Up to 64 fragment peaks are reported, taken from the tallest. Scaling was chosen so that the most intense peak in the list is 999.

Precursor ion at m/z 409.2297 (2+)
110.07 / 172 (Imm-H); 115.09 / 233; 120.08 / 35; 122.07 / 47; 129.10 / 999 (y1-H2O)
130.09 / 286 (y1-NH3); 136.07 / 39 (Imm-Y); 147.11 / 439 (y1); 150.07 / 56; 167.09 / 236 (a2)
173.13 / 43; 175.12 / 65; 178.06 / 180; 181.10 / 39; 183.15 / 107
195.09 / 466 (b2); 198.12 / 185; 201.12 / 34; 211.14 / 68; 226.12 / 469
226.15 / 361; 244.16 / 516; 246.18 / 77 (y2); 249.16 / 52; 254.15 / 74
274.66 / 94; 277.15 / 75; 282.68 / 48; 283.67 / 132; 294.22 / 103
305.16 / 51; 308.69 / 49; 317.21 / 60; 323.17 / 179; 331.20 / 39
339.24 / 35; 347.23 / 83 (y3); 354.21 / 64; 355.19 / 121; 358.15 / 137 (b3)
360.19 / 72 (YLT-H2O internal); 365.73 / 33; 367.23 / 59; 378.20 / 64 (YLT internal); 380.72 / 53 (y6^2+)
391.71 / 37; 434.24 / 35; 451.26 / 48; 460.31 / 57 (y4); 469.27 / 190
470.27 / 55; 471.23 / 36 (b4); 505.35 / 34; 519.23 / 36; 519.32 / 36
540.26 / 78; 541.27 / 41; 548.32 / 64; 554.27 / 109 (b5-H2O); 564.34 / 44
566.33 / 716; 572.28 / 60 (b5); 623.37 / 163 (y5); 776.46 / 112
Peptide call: GHYLTVK
Confidence: high, 99%
Could also be: none
Formula: C38H60N10O10
Calculated mass: 816.4494 Da
Explained intensity: 40%
Bond coverage: 6 of 6
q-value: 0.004
Protein: ATP-dependent RNA helicase DHX15 (DHX15, O43143)
Location: 708-714
Order not shown by the fragments: none

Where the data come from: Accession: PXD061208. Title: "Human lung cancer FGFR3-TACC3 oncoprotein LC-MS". Sample: Homo sapiens. Sample details: strain: A549; material: cell lysate immunoprecipitate; extract: anti-FLAG immunoprecipitation. The peptides result from digestion with trypsin. Instrument = Orbitrap Exploris 480; fragmentation = HCD.